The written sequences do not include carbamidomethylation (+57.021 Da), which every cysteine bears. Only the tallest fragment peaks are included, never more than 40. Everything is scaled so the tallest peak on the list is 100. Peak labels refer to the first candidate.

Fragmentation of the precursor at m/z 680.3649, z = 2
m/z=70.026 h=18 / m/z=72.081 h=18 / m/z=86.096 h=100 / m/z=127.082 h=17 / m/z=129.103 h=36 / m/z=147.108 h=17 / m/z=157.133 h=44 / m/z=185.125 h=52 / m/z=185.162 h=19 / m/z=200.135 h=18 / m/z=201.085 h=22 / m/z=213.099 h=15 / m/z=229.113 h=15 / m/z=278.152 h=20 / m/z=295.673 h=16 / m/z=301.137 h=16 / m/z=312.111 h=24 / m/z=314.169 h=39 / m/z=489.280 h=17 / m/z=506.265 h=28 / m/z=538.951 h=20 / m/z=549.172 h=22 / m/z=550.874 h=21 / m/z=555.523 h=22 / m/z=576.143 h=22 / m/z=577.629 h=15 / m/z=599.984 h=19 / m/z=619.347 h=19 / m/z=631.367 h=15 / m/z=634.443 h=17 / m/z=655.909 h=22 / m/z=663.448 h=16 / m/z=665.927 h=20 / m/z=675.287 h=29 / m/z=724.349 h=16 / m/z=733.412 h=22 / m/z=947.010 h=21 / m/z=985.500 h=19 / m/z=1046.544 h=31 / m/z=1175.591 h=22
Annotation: 72.08 [imm. V], 86.10 [imm. L/I], 157.13 [a2+], 185.13 [b2+], 201.09 [internal AE], 278.15 [y2+], 314.17 [b3+], 506.27 [y4+], 619.35 [y5+], 724.35 [b7-NH3+], 1046.54 [y9+], 1175.59 [y10+]
Top candidate: LAEAENLLEVMK, 90%
Modifications: none; Molecular formula: C59H102N14O20S; Calculated mass: 1358.7116 Da; Mass error: +2.7 ppm; Cleavages seen: 5 of 11; Observed mass: 1358.715 Da

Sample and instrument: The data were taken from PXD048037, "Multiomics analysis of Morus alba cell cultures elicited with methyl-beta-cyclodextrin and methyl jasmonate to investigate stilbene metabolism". The origin of the sample is Morus alba. Sample details: material: suspension culture cells; extract: total protein, phenol extraction, tryptic digest. Digestion enzyme: trypsin. The spectra come from 6550 iFunnel Q-TOF LC/MS, and fragmentation was by CID.